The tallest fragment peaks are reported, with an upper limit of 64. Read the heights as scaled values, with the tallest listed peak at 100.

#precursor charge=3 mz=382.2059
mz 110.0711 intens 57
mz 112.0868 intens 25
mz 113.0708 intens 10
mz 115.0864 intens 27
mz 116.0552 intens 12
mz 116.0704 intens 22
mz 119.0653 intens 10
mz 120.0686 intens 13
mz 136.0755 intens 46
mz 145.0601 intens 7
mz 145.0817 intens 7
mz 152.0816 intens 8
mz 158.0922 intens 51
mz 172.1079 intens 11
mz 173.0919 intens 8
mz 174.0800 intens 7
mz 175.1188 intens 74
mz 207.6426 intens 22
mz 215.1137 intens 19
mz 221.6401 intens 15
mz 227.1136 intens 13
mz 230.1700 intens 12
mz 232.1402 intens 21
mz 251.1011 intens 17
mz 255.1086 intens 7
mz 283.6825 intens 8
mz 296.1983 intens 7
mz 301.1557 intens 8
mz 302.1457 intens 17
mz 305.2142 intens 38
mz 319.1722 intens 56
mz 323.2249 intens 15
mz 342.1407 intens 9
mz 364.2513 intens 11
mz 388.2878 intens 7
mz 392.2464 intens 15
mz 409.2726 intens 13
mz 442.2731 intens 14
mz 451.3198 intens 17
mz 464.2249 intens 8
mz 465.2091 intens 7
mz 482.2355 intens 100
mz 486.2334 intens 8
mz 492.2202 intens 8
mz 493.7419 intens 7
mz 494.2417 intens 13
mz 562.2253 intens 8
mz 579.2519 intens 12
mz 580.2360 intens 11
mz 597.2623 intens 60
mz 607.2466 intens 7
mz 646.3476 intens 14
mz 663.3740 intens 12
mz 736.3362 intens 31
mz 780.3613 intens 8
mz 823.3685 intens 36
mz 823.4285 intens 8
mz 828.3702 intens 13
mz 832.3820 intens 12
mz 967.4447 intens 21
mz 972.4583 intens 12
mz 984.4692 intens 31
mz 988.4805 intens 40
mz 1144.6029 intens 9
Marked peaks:
m/z 112.0868: imm R-NH3
m/z 136.0755: imm Y
m/z 145.0601: internal SG
m/z 158.0922: y_1-NH3
m/z 175.1188: y_1
m/z 215.1137: y_2-NH3
m/z 232.1402: y_2
m/z 251.1011: internal YS
m/z 302.1457: y_3-NH3
m/z 305.2142: whole tag
m/z 319.1722: y_3
m/z 364.2513: a_1
m/z 392.2464: b_1
m/z 464.2249: y_4-H2O
m/z 465.2091: y_4-NH3
m/z 482.2355: y_4
m/z 579.2519: y_5-H2O
m/z 580.2360: y_5-NH3
m/z 597.2623: y_5
m/z 646.3476: b_3-NH3
m/z 663.3740: b_3
m/z 736.3362: y_6-NH3
m/z 1144.6029: p
Sequences that fit: {"[+304.2071]-SRDYSGR": "near certain"}
Modified residues: a TMTpro tag on the N-terminus
Chemical formula: C41[13C]7H78N14[15N]2O16
Calculated monoisotopic mass: 1143.5957 Da
Mass error: +0.1 ppm
Share of listed intensity explained: 53%
Bonds covered: 6 of 6
Protein's organism: Mus musculus
Precursor neutral mass: 1143.596 Da
Stretches of unproven order: none

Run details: The analysed material came from Mus musculus. Recorded for this sample: material: chondrocytes; extract: total protein (unenriched); fraction: 05. Proteins were cut into peptides with trypsin. Tandem mass spectra were obtained on Orbitrap Fusion Lumos.